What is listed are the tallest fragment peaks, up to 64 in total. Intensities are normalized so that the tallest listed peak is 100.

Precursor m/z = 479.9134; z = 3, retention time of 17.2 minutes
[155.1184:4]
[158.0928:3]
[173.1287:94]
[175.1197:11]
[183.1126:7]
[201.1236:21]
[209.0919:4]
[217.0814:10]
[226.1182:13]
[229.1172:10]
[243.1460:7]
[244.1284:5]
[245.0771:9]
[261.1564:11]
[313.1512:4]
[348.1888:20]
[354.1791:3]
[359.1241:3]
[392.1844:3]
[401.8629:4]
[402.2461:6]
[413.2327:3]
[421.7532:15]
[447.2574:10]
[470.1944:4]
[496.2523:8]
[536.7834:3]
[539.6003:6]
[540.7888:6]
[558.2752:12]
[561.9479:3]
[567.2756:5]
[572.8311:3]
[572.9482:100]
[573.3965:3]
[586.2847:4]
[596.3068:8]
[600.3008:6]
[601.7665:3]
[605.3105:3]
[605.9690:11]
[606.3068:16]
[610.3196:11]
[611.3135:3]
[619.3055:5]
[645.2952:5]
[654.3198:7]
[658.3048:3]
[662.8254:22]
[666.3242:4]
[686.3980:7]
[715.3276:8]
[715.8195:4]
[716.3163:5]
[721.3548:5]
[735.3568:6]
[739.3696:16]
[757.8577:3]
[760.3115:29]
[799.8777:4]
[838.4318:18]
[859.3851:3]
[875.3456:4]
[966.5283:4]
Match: IDENKVEYVSNK
ID confidence: very strong, 99%
Mods: none; Precursor error: +2.5 ppm; Matched intensity: 28%; Bond coverage: 10 of 11; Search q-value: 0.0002; Stretches of unproven order: N11-K12
Peak identities: a2 at 201.1236; b2 at 229.1172; y2-H2O at 243.1460; y2-NH3 at 244.1284; y2 at 261.1564; y3 at 348.1888; internal VEY at 392.1844; y4 at 447.2574; y9(2+) at 540.7888; y10-H2O(2+) at 596.3068; b5 at 600.3008; y10(2+) at 605.3105; y5 at 610.3196; y11(2+) at 662.8254; y6-H2O at 721.3548; y6 at 739.3696; y7 at 838.4318; y8 at 966.5283

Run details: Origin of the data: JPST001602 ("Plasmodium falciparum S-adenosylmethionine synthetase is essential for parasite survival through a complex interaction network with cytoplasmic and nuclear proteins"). Sample conditions: organism: Plasmodium falciparum; strain: NF54; extract: streptavidin pull-down of biotinylated proteins; method: nanoLC-MS/MS Orbitrap Exploris 480 DDA positive mode. The digest was prepared with trypsin. Note that fragmentation was by HCD.